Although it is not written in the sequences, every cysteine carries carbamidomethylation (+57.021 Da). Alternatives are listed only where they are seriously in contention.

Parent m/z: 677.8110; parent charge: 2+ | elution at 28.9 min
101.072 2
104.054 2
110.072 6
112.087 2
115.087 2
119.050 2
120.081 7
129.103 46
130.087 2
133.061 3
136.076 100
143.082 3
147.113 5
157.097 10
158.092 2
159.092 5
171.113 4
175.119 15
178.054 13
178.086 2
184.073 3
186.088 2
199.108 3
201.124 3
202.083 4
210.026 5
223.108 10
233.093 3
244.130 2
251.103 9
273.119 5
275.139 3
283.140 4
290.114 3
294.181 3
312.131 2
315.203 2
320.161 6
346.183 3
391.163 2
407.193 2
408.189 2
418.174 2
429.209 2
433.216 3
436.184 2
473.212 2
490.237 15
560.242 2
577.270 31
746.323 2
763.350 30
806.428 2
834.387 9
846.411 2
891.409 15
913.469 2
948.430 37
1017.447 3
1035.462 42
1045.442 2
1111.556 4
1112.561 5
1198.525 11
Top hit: GVYSGGAWSGSGNR, 0.99
Formula: C57H83N19O20
Share of listed intensity explained: 80%
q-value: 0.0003
Precursor neutral mass: 1353.607 Da
Residues the ladder does not order: G1-V2, G12-N13
Peak identities: 136.076 (imm(Y)); 129.103 (a2); 1035.462 (y11); 948.430 (y10); 577.270 (y6); 763.350 (y7); 891.409 (y9); 490.237 (y5); 175.119 (y1); 1198.525 (y12); 223.108 (int(YS-CO)); 157.097 (b2); 834.387 (y8); 251.103 (int(YS)); 320.161 (b3); 159.092 (imm(W)); 273.119 (int(SGGA)); 202.083 (int(SGG)); 346.183 (y3); 433.216 (y4); 184.073 (int(SGG-H2O)); 1017.447 (y11-H2O); 233.093 (int(YS-H2O)); 407.193 (b4); 158.092 (y1-NH3); 418.174 (int(WSGS)); 746.323 (y7-NH3); 112.087 (imm(R-NH3)); 560.242 (y6-NH3); 473.212 (y5-NH3); 186.088 (int(GGA))

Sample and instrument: The analysed material came from Macrostomum lignano. Experimental condition: strain: DV1; material: tail tissue; extract: deglycosylated. The digesting enzyme was trypsin. Peptides were fragmented with HCD and the spectra were recorded on Q Exactive.